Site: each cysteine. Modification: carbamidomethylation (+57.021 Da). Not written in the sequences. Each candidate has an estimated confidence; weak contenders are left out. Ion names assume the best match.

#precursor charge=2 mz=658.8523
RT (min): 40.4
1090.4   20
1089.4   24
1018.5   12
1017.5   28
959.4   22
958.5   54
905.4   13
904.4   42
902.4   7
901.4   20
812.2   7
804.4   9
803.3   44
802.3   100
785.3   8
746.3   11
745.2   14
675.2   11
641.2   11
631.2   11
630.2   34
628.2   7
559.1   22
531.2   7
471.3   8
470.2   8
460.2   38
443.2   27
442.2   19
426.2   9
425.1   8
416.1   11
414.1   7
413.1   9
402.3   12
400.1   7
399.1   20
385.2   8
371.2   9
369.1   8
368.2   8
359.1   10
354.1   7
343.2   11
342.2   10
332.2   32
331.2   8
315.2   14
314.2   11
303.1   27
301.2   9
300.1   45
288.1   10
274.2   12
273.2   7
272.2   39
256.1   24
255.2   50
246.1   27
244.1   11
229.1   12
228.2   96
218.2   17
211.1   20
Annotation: 531.2 [y5], 675.2 [y7], 803.3 [y9], 402.3 [y9^2+], 904.4 [y10], 1017.5 [y11], 300.1 [b2], 413.1 [b3], 785.3 [y9-H2O], 272.2 [a2], 385.2 [a3], 804.4 [y9 M+1], 905.4 [y10 M+1], 1018.5 [y11 M+1]
Suggested sequence: IWITGASGGLGER
Est. probability: 0.99
Modifications: none
Molecular formula: C58H93N17O18
Backbone bonds with an ion: 5 of 12
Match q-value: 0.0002
Source protein: Uncharacterized oxidoreductase YqjQ (yqjQ, P54554)
Protein's organism: Bacillus subtilis
Order taken from the database: I1-W2, G5-A6, S7-G8, G9-R13

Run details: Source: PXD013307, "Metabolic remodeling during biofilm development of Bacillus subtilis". Taxon: Bacillus subtilis subsp. subtilis NCIB 3610 = ATCC 6051 = DSM 10. Experimental condition: strain: NCIB 3610; material: pellicle biofilm cells; time: 32 h. Proteolysis was carried out with trypsin. Fragmentation type: HCD. Expect fragment mass errors of up to 0.5 m/z.